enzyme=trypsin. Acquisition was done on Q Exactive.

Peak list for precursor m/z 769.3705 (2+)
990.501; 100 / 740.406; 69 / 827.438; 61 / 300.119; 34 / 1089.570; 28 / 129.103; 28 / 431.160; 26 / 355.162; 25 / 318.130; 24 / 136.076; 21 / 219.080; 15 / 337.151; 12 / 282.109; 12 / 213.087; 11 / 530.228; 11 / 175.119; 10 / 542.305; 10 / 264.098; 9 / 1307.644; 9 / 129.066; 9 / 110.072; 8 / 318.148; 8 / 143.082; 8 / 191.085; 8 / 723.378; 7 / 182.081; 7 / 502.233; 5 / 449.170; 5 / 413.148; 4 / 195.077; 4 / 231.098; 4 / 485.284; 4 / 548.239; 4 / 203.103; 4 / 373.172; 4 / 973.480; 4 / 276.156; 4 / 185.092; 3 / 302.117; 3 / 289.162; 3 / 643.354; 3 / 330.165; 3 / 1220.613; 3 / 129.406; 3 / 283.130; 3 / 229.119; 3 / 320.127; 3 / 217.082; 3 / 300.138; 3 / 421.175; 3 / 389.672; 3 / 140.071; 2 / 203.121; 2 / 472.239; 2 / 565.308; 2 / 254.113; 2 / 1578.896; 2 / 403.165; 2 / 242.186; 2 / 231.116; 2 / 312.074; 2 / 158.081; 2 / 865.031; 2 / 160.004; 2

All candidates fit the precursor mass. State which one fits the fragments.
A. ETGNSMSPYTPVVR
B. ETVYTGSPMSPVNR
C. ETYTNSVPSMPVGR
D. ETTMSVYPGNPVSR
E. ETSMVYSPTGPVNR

(E)
The b and y ions that match come to 3 for A, 6 for B, 3 for C, 3 for D and 15 for E.

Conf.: 0.99
Matched peaks: 175.119 -> y1; 289.162 -> y2; 485.284 -> y4; 542.305 -> y5; 643.354 -> y6; 740.406 -> y7; 827.438 -> y8; 990.501 -> y9; 1089.570 -> y10; 1220.613 -> y11; 1307.644 -> y12; 231.098 -> b2; 318.130 -> b3; 449.170 -> b4; 548.239 -> b5; 723.378 -> y7-17; 973.480 -> y9-17; 213.087 -> b2-18; 300.119 -> b3-18; 431.160 -> b4-18; 530.228 -> b5-18; 203.103 -> a2; 421.175 -> a4; 185.092 -> internal-SP; 191.085 -> internal-SM-28; 203.121 -> internal-MV-28; 219.080 -> internal-SM; 231.116 -> internal-MV; 300.138 -> internal-SMV-18; 302.117 -> internal-TSM-18; 318.148 -> internal-SMV; 320.127 -> internal-TSM; 136.076 -> Y immonium